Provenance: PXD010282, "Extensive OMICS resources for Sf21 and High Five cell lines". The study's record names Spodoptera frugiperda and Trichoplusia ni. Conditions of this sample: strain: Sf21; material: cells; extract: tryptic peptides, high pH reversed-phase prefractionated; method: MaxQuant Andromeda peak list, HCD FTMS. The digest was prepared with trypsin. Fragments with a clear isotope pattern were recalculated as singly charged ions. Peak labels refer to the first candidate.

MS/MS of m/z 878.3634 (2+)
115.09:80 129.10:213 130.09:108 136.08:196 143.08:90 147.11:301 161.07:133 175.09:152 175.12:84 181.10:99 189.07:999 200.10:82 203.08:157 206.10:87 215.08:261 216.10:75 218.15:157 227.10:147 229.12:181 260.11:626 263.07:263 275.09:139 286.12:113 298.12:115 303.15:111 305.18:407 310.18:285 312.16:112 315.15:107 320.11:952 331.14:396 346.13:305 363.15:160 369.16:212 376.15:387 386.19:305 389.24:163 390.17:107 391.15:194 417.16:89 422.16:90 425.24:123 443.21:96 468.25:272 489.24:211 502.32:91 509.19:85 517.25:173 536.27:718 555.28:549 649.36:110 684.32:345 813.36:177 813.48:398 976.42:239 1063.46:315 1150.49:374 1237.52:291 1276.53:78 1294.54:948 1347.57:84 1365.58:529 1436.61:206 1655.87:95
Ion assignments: {"115.09": "AA-28 internal", "129.10": "y1-18", "130.09": "y1-17", "136.08": "imm. Y", "143.08": "AA internal", "147.11": "y1", "161.07": "a2", "175.09": "MA-28 internal", "189.07": "b2", "200.10": "AAG internal", "203.08": "MA internal", "216.10": "AGS internal", "218.15": "y2", "260.11": "GMA internal", "305.18": "y3", "320.11": "b3", "331.14": "GMAA internal", "346.13": "EES internal", "363.15": "a4", "391.15": "b4", "422.16": "YEE internal", "468.25": "y4", "509.19": "SYEE internal", "555.28": "y5", "684.32": "y6", "813.36": "y7", "976.42": "y8", "1063.46": "y9", "1150.49": "y10", "1237.52": "y11", "1276.53": "y12-18", "1294.54": "y12", "1347.57": "y13-18", "1365.58": "y13", "1436.61": "y14"}
Best match: MGMAAGSSSYEESYSAK
Match confidence: very strong, 99%
Could also be: none close
Elemental formula: C72H110N18O29S2
Mass error: -0.3 ppm
Matched intensity: 66%
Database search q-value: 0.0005
Residues the ladder does not order: M1-G2